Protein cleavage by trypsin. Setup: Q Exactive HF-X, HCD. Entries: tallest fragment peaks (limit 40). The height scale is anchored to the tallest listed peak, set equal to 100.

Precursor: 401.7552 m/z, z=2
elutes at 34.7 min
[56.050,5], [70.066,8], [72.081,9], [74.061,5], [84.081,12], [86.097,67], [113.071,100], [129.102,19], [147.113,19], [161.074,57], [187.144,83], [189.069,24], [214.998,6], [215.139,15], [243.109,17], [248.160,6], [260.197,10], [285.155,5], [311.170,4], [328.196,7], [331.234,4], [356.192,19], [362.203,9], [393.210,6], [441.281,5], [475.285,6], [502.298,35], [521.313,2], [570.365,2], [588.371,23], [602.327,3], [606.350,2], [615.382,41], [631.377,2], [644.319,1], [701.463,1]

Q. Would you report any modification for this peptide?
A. No, there is none to report.

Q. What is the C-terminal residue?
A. Lysine (K).

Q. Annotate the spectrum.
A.
147.113: y1
248.160: y2
362.203: y3
475.285: y4
588.371: y5
215.139: b2
129.102: y1-18
570.365: y5-18
74.061: a1
187.144: a2
84.081: K-17 immonium
86.097: L/I immonium

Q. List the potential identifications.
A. TILLNTK
Estimated probability: 0.99
Alternatives: -

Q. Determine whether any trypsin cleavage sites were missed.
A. There are none.

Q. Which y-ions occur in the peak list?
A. y1, y2, y3, y4 and y5.

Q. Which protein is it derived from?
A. Ras GTPase-activating-like protein IQGAP1 (Iqgap1, Q9JKF1), residues 1383 to 1389.

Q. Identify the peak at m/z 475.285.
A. Peak at m/z 475.285, assigned y4: the last 4 residues (LNTK), charge 1+.